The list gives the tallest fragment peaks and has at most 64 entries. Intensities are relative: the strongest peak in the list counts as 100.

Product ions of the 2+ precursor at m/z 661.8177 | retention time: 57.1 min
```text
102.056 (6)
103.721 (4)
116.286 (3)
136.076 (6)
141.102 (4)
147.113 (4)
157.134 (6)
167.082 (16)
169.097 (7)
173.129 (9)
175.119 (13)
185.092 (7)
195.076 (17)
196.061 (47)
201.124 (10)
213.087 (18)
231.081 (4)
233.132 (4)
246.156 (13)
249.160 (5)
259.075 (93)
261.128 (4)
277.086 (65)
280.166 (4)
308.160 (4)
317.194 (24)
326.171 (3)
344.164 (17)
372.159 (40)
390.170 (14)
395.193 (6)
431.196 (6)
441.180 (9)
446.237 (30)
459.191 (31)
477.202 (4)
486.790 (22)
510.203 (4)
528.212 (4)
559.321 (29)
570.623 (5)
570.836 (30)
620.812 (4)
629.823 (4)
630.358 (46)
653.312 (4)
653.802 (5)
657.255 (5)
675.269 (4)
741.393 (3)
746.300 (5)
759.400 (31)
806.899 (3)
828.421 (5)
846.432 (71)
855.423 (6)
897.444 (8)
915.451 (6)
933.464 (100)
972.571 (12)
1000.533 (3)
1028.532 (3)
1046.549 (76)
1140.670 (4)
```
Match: EM[Oxidation]LSSEALEAAR
Reliability: 0.99
Also possible: none found
Chemical formula: C53H91N15O22S
Precursor mass error: +1.9 ppm
Matched intensity: 72%
Neutral mass: 1321.621 Da
Residues the ladder does not order: E1-M2
Identified fragments: 933.464 -> y9, 259.075 -> b2-H2O, 1046.549 -> y10, 846.432 -> y8, 277.086 -> b2, 630.358 -> y6, 372.159 -> b3-H2O, 759.400 -> y7, 459.191 -> b4-H2O, 446.237 -> y4, 559.321 -> y5, 317.194 -> y3, 213.087 -> b2-CH4SO, 390.170 -> b3, 246.156 -> y2, 175.119 -> y1, 201.124 -> int. LS, 173.129 -> int. LS-CO, 915.451 -> y9-H2O, 102.056 -> a1, 746.300 -> b7-H2O, 828.421 -> y8-H2O, 261.128 -> int. M[Oxidation]L, 233.132 -> int. M[Oxidation]L-CO, 675.269 -> b6-H2O, 477.202 -> b4, 1028.532 -> y10-H2O, 326.171 -> b3-CH4SO, 741.393 -> y7-H2O

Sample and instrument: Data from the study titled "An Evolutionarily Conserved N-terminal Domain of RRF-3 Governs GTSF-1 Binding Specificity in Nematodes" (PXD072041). Species listed for the study: Caenorhabditis briggsae and Pristionchus pacificus. Digest: trypsin. Mass spectrometer: Q Exactive Plus. Fragmentation method: HCD.